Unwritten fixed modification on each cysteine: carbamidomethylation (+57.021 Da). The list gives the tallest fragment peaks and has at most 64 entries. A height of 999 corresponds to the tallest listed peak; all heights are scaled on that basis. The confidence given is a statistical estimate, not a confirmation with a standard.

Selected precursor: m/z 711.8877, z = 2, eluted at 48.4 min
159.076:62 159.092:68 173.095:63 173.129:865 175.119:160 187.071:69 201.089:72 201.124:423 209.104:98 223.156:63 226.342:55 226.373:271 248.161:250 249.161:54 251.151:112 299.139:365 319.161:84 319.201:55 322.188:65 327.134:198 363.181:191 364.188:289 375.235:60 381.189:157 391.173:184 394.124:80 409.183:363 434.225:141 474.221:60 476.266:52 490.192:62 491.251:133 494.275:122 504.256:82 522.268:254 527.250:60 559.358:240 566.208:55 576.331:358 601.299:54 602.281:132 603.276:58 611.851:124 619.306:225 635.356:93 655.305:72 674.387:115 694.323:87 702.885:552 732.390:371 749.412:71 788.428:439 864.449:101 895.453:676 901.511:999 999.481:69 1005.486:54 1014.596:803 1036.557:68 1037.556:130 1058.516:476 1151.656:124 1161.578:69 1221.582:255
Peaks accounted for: 159.076 = int(DA-CO); 173.095 = a2+; 173.129 = int(LS-CO); 175.119 = y1+; 187.071 = int(DA); 201.089 = b2+; 201.124 = int(LS); 209.104 = int(AH); 223.156 = int(HL-CO); 251.151 = int(HL); 322.188 = int(AHL); 375.235 = y3+; 381.189 = a4+; 391.173 = b4-H2O+; 409.183 = b4+; 494.275 = a5+; 504.256 = b5-H2O+; 522.268 = b5+; 559.358 = y5+; 576.331 = y10++; 611.851 = y11++; 635.356 = b6+; 674.387 = y6+; 702.885 = parent-H2O++; 788.428 = y7+; 901.511 = y8+; 1014.596 = y9+; 1151.656 = y10+
Candidates, best first:
1) EAAHLLNDALSIR [0.99]
Molecular formula: C61H103N19O20
Calculated mass: 1421.7627 Da
Intensity explained: 56%
Bond coverage: 9 of 12
Source protein: Kinesin light chain 4 (KLC4, Q9NSK0)
Residues: 271-283
Organism: Homo sapiens
Stretches of unproven order: E1-A2, A9-L10, S11-I12

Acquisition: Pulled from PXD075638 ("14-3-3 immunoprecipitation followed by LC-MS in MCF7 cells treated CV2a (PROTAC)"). This sample is of Homo sapiens origin. The sample: strain: MCF7; material: cells; extract: pan-14-3-3 immunoprecipitation. Enzyme: trypsin. Instrument used: Orbitrap Exploris 480. Fragmentation used: HCD.